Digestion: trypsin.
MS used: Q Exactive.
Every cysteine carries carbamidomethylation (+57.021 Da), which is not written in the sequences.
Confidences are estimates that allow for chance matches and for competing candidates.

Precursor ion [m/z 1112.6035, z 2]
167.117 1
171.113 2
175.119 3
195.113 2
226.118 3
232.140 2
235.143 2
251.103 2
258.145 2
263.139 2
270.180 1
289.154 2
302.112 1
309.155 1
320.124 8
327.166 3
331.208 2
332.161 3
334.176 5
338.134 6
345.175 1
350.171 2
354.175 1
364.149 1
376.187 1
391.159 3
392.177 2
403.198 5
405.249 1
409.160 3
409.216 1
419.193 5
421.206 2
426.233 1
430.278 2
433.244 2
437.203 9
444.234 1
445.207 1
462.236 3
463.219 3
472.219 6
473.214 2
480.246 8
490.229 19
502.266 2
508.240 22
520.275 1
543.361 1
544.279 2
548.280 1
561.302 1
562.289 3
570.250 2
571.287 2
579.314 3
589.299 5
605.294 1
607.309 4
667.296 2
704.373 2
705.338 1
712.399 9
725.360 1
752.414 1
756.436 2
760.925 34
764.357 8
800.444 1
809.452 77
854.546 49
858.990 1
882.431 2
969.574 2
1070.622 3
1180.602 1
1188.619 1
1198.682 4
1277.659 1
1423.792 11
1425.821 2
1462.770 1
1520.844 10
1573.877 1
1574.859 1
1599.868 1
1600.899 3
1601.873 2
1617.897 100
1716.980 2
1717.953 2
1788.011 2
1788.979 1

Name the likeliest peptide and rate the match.
SSYVAVPPPQQTDPTLLVVGR
Probability: 0.99

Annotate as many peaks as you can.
[(167.117, "internal PP-CO"), (171.113, "internal VA"), (175.119, "y1"), (195.113, "internal PP"), (226.118, "internal PQ"), (232.140, "y2"), (235.143, "internal YV-CO"), (251.103, "internal SY"), (263.139, "internal YV"), (270.180, "internal VAV"), (320.124, "b3-H2O"), (331.208, "y3"), (332.161, "internal SYV-H2O"), (334.176, "internal YVA"), (338.134, "b3"), (350.171, "internal SYV"), (354.175, "internal PQQ"), (419.193, "b4-H2O"), (421.206, "internal SYVA"), (430.278, "y4"), (433.244, "internal YVAV"), (437.203, "b4"), (480.246, "a5"), (490.229, "b5-H2O"), (508.240, "b5"), (543.361, "y5"), (548.280, "internal PPPQQ"), (570.250, "internal PQQTD"), (579.314, "a6"), (589.299, "b6-H2O"), (607.309, "b6"), (712.399, "y13(2+)"), (752.414, "y14-NH3(2+)"), (760.925, "y14(2+)"), (800.444, "y15-H2O(2+)"), (809.452, "y15(2+)"), (854.546, "y8"), (858.990, "y16(2+)"), (969.574, "y9"), (1070.622, "y10"), (1198.682, "y11"), (1423.792, "y13"), (1520.844, "y14"), (1617.897, "y15"), (1716.980, "y16"), (1788.011, "y17")]

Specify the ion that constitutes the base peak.
What appears at m/z 1617.897 is y15, namely the last 15 residues (PPPQQTDPTLLVVGR), charge 1+.